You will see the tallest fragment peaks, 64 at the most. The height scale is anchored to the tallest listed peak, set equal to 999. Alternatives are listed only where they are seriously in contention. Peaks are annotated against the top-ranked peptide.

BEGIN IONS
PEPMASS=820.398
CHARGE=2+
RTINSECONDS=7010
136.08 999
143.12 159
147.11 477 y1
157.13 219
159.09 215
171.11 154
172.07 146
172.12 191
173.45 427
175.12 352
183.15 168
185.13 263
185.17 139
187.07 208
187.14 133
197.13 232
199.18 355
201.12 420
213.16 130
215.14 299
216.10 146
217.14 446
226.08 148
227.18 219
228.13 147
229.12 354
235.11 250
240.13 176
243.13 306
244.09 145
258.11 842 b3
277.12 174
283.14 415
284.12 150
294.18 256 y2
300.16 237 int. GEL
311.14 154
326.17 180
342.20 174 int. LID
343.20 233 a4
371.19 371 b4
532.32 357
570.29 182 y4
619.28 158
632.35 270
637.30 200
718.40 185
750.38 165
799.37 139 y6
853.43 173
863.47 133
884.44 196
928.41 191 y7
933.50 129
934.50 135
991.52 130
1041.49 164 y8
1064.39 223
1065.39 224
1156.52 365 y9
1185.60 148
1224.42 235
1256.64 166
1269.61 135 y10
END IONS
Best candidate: AGELIDIENDFEFK
Estimated confidence: confident
Could also be: none found
Modifications: none | Formula: C74H110N16O26 | Matched intensity: 24% | Bond coverage: 9 of 13 | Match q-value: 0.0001 | Species: Fusobacterium nucleatum | Order not shown by the fragments: A1-E3, N9-D10, F11-E12

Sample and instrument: The analysed material came from Fusobacterium nucleatum subsp. nucleatum ATCC 23726. The sample: strain: ATCC 23726; material: cells; genome: NZ_CP028109.1. The peptides come from proteins digested with trypsin. Instrument = Orbitrap Fusion; fragmentation = HCD.